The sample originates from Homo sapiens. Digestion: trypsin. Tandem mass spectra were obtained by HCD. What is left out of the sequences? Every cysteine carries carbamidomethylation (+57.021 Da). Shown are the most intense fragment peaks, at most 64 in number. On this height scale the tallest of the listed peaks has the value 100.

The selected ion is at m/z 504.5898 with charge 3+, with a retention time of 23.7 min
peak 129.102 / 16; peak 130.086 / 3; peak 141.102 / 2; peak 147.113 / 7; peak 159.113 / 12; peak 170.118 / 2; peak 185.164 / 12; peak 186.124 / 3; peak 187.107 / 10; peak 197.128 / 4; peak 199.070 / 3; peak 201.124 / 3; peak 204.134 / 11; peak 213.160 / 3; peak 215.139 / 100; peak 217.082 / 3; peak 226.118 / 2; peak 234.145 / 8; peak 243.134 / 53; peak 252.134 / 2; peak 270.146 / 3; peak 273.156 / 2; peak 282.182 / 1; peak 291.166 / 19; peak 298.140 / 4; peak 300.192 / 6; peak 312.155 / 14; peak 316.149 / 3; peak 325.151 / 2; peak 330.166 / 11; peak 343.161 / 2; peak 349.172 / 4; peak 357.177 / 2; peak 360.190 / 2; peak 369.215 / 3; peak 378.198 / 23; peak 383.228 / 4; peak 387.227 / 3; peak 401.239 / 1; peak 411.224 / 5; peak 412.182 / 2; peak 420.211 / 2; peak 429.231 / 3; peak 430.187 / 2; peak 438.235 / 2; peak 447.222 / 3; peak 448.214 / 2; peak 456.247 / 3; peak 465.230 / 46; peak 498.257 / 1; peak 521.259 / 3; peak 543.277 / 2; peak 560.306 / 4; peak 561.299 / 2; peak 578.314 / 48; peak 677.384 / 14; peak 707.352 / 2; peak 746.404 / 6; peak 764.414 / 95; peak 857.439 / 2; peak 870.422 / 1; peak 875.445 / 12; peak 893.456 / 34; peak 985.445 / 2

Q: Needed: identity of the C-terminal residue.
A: Lysine (K).

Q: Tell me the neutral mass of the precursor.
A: With 1.00728 as the proton mass, (m/z − 1.00728) × 3 = 1510.748 Da.

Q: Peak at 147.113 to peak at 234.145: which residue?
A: The observed gap, 87.032, agrees with the residue mass of serine (S), 87.032.

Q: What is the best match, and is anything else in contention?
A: LTYSLQQLSEDSK (99%)

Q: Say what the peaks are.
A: y1-H2O 129.102 | y1-NH3 130.086 | y1 147.113 | b2-H2O 197.128 | b2 215.139 | y2 234.145 | y3 349.172 | b3-H2O 360.190 | b3 378.198 | b4-H2O 447.222 | b4 465.230 | b5-H2O 560.306 | b5 578.314
Probable second peptide in the scan: IESVLSSSGK/2 at m/z 503.77, with y2 204.134 | b2 243.134 | y3 291.166 | b3 330.166 | b4 429.231 | y7 677.384 | y8 764.414 | y9 893.456